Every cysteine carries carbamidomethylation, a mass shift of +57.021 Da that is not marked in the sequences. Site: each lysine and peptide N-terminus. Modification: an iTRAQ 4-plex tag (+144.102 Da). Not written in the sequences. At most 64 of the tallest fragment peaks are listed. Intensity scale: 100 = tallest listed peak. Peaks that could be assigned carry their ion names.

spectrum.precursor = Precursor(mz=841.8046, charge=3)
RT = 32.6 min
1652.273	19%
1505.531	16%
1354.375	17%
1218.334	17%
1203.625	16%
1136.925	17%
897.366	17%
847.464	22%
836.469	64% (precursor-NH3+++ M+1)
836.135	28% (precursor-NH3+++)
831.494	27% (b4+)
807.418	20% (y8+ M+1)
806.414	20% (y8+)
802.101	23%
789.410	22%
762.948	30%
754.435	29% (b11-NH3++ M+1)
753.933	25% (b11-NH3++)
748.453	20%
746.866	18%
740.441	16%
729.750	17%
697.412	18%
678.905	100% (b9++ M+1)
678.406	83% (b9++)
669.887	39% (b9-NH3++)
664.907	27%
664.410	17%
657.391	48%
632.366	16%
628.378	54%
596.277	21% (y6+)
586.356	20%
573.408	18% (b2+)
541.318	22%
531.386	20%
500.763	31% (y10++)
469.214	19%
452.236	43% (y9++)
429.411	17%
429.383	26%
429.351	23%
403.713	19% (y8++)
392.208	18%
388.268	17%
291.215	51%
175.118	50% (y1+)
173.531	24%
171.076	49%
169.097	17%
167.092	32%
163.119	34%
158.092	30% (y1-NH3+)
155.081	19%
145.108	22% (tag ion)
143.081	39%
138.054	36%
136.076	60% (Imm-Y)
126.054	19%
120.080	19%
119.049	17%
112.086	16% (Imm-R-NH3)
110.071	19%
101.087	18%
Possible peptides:
* KREEAPSLRPAPPPISGGGYR 90%
Modified residues: only the fixed ones
Molecular formula: C106[13C]6H183N33[15N]2O31
Precursor error: -1.6 ppm
Matched intensity: 42%
Cleavages seen: 8 of 20
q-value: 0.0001
Precursor neutral mass: 2522.392 Da

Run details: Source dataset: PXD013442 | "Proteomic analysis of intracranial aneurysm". The sample under study is from Homo sapiens. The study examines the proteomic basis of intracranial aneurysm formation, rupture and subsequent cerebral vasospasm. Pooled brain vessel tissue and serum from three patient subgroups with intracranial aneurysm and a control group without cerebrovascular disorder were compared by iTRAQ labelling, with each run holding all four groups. Peptides were generated by digestion with trypsin. Instrument used: LTQ Orbitrap. Fragmentation used: HCD.